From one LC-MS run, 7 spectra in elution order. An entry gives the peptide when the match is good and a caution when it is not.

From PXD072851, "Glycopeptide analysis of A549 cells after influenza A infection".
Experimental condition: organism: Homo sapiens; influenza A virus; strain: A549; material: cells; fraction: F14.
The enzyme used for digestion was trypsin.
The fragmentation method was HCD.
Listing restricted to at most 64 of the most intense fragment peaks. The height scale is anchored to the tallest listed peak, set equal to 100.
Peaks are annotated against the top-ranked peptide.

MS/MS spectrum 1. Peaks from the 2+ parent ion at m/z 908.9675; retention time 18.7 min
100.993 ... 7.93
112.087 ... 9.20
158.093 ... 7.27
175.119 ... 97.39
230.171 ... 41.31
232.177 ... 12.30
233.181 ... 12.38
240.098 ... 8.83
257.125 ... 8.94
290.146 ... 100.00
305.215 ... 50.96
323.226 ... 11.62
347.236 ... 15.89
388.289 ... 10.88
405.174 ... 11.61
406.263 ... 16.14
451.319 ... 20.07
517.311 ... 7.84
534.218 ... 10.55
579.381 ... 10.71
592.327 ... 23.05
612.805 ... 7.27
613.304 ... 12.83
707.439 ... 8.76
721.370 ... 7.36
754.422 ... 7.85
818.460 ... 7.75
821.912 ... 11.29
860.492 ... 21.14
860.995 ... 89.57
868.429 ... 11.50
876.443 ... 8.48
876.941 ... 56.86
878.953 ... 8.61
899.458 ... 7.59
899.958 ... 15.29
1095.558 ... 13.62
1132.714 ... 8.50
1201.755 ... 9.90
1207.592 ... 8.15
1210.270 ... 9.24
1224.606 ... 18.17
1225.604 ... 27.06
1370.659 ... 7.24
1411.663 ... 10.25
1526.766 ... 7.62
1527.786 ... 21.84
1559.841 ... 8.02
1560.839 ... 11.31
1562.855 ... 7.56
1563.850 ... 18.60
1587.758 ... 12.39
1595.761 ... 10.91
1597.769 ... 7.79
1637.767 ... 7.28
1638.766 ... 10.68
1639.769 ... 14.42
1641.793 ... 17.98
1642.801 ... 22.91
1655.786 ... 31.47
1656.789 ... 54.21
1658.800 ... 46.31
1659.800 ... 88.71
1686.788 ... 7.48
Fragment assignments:
ion	m/z
imm. R-NH3	112.087
y1-NH3	158.093
y1	175.119
y2	290.146
cleaved tag	305.215
y3	405.174
b1	406.263
y4	534.218
b3	592.327
y7++	612.805
y7++ isotope	613.304
b4	721.370
p-H2O++	899.458
p-NH3++	899.958
y6	1095.558
y7	1224.606
y7 isotope	1225.604
Leading candidate: (+304.21)-TADEK(+304.21)EEDDR picked at isotope +1
Conf.: 99%
Other candidates: none

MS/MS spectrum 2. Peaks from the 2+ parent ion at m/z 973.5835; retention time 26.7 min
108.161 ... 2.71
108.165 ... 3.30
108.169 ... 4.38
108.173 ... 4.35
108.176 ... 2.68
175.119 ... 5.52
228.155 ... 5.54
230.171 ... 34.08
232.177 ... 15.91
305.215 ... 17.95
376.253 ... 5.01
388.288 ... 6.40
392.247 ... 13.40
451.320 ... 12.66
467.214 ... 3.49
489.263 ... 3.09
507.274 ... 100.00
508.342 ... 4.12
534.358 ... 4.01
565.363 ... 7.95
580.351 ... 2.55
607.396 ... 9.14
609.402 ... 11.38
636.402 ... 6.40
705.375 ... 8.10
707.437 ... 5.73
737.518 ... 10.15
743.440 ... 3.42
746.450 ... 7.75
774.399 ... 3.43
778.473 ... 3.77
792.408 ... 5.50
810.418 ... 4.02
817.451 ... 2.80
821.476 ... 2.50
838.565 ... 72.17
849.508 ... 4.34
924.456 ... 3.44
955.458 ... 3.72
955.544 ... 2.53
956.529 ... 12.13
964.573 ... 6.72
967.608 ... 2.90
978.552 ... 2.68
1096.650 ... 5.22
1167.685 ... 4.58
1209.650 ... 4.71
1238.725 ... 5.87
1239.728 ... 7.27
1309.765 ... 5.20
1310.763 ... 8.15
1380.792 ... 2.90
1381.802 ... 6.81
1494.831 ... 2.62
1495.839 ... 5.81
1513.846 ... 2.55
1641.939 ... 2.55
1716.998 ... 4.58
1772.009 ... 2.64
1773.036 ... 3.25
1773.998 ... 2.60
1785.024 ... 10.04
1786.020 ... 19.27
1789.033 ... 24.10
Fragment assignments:
ion	m/z
cleaved tag	305.215
y1	451.320
y2	565.363
y3	636.402
y4	707.437
b1	737.518
y5	778.473
b2	838.565
y6	849.508
p-NH3++	964.573
b3	967.608
y7	978.552
b4	1096.650
b5	1167.685
b6	1238.725
b6 isotope	1239.728
b7	1309.765
b7 isotope	1310.763
b8	1380.792
b8 isotope	1381.802
b9	1494.831
b9 isotope	1495.839
Leading candidate: (+304.21)-K(+304.21)TEEAAAANK(+304.21) picked at isotope +1
Conf.: 99%
Other candidates: none

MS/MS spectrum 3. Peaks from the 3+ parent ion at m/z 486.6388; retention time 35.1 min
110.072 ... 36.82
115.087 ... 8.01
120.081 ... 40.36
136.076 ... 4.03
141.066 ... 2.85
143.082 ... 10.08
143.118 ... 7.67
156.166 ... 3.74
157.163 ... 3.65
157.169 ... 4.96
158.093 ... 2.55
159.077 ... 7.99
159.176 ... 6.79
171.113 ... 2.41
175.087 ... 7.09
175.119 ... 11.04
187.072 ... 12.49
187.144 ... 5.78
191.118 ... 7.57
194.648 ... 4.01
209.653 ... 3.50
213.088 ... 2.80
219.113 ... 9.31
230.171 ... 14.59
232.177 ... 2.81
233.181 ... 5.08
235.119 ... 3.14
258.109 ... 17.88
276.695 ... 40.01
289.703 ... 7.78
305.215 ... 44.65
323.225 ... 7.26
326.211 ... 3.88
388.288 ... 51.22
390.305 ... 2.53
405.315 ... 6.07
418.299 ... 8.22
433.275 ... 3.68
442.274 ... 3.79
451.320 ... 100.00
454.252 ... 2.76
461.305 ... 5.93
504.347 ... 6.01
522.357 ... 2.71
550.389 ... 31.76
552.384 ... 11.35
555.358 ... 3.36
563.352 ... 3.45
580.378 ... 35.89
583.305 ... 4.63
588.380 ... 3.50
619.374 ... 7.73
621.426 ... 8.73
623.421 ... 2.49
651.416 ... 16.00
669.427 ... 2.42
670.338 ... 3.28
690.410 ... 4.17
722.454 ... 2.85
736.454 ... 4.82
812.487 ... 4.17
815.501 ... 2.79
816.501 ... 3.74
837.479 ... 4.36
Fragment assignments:
ion	m/z
imm. F	120.081
int(AAD)	258.109
cleaved tag	305.215
b3++	326.211
a1	405.315
y1	451.320
y2	550.389
a2	552.384
b2-NH3	563.352
b2	580.378
y3	621.426
a3	623.421
b3	651.416
b4	722.454
y4	736.454
b5	837.479
Leading candidate: K(+304.21)FAADAVK(+304.21)
Conf.: 85%
Other candidates: none of these (prob. 15%)

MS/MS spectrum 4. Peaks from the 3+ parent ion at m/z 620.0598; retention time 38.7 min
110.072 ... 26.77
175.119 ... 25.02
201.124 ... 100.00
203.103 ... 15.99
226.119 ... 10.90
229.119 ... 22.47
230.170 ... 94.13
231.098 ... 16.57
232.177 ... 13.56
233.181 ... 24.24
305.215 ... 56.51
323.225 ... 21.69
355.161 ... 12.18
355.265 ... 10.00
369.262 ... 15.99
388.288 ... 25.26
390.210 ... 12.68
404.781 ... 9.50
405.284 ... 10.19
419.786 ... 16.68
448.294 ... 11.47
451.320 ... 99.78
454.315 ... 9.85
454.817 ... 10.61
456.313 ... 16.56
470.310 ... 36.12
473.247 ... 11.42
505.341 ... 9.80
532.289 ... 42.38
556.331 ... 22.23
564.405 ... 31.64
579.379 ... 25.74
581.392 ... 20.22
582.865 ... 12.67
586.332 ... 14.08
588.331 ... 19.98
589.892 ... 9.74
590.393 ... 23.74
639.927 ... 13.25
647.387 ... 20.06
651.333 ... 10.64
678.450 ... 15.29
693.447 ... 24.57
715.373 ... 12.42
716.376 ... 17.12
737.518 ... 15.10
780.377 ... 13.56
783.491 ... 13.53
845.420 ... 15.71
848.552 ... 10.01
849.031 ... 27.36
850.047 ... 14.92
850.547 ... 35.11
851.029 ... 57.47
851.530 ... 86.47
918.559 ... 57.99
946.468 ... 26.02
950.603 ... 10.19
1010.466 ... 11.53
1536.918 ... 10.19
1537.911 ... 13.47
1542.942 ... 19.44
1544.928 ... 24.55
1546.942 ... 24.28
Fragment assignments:
ion	m/z
cleaved tag	305.215
int(PQE)	355.161
b1++	369.262
b2++	419.786
y1	451.320
b3++	470.310
y2	564.405
b5++	582.865
b6++	647.387
y3	693.447
b1	737.518
y5	918.559
Leading candidate: (+304.21)-K(+304.21)TTPQELK(+304.21) picked at isotope +1
Conf.: 99%
Other candidates: none

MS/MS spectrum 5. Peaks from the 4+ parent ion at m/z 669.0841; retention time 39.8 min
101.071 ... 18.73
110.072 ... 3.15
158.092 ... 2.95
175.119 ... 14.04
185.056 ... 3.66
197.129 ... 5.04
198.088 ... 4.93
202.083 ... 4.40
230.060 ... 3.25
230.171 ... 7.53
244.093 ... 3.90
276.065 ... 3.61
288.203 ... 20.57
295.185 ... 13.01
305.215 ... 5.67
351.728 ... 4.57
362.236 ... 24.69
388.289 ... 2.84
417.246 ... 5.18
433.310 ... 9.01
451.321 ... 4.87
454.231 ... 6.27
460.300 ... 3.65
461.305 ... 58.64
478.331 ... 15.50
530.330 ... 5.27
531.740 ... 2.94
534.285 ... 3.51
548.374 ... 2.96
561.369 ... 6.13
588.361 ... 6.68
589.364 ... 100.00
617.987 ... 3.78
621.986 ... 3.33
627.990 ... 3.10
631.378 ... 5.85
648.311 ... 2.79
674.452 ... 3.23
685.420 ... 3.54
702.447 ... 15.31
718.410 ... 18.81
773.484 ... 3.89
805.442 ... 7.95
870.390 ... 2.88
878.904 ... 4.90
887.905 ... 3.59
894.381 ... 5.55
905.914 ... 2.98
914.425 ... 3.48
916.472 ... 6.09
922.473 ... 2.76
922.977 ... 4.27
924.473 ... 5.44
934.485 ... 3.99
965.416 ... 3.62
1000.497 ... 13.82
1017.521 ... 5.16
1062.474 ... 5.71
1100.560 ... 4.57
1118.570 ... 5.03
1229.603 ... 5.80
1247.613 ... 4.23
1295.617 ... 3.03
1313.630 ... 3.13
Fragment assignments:
ion	m/z
imm. Q	101.071
y1-NH3	158.092
y1	175.119
int(SN)	202.083
int(NE)	244.093
y2	288.203
cleaved tag	305.215
b1	362.236
y3	417.246
a2	433.310
b2	461.305
y4	530.330
a3	561.369
b3	589.364
y5	631.378
a4	674.452
b4-NH3	685.420
b4	702.447
b5	773.484
Leading candidate: (+304.21)-GVQIASNENMETM(+15.99)DSNTLELR picked at isotope +1
Conf.: 60%
Other candidates: (+304.21)-GVQIASNENM(+15.99)ETMDSNTLELR picked at isotope +1 (prob. 25%); none of these (prob. 15%)
The fragments leave the site open.

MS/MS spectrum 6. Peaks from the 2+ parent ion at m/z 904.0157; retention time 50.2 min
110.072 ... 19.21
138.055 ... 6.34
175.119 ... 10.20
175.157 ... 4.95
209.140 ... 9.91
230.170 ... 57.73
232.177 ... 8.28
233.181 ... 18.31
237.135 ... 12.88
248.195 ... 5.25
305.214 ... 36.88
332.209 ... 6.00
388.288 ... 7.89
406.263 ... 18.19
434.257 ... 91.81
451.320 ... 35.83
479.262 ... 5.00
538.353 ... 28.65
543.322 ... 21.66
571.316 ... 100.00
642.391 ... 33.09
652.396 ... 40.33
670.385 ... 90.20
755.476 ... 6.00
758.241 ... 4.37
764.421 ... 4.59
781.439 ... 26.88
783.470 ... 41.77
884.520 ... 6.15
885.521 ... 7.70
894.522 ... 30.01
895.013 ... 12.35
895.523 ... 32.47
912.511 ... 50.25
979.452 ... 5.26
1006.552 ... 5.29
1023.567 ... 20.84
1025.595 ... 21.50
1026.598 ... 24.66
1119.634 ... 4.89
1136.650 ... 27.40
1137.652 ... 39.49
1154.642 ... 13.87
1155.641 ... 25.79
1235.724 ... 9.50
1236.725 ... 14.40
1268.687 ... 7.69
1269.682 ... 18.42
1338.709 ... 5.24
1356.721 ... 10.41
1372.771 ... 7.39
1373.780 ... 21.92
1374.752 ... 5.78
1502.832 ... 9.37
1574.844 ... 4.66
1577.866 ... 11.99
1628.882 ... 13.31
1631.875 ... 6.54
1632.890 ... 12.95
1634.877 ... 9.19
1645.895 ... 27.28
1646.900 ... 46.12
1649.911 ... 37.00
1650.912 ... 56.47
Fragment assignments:
ion	m/z
imm. H	110.072
int(HV-CO)	209.140
int(HV)	237.135
cleaved tag	305.214
a1	406.263
b1	434.257
y1	451.320
int(HVLE)	479.262
y2	538.353
a2	543.322
b2	571.316
a3	642.391
y3	652.396
b3	670.385
a4	755.476
y4	781.439
b4	783.470
a5	884.520
a5 isotope	885.521
y5	894.522
y5 isotope	895.523
b5	912.511
y6	1023.567
b6	1025.595
b6 isotope	1026.598
y7	1136.650
y7 isotope	1137.652
b7	1154.642
b7 isotope	1155.641
y8	1235.724
y8 isotope	1236.725
b8	1268.687
b8 isotope	1269.682
y9	1372.771
y9 isotope	1373.780
Leading candidate: (+304.21)-EHVLELENSK(+304.21) picked at isotope +1
Conf.: 99%
Other candidates: none

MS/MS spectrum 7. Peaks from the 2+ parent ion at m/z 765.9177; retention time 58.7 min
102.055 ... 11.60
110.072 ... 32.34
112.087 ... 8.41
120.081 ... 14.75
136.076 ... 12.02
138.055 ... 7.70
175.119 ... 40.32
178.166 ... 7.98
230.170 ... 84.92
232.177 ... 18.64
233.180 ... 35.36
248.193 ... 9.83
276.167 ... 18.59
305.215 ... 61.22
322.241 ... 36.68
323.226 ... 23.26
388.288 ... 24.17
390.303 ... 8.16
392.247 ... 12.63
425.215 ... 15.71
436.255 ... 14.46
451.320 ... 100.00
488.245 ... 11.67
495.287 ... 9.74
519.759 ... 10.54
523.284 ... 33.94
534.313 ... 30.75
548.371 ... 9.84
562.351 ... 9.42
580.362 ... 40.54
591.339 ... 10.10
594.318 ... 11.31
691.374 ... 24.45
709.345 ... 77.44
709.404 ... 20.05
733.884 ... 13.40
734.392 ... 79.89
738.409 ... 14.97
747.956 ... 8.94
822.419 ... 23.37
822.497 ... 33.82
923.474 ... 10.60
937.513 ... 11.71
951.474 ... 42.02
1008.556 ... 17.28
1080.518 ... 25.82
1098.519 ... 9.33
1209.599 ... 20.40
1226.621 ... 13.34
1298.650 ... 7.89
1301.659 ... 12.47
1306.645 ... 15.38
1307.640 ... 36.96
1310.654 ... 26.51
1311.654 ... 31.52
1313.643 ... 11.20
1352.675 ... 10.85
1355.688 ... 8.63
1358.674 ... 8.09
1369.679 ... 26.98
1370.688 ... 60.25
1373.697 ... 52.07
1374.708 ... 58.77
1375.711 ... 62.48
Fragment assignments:
ion	m/z
imm. E	102.055
cleaved tag	305.215
y1	451.320
a1	495.287
b1	523.284
y2-H2O	562.351
y2	580.362
b2	594.318
b3	709.345
y3	709.404
b4	822.419
y4	822.497
a5	923.474
y5	937.513
b5	951.474
y6	1008.556
b6	1080.518
Leading candidate: (+304.21)-W(+31.99)ADLEEK(+304.21)
Conf.: 90%
Other candidates: none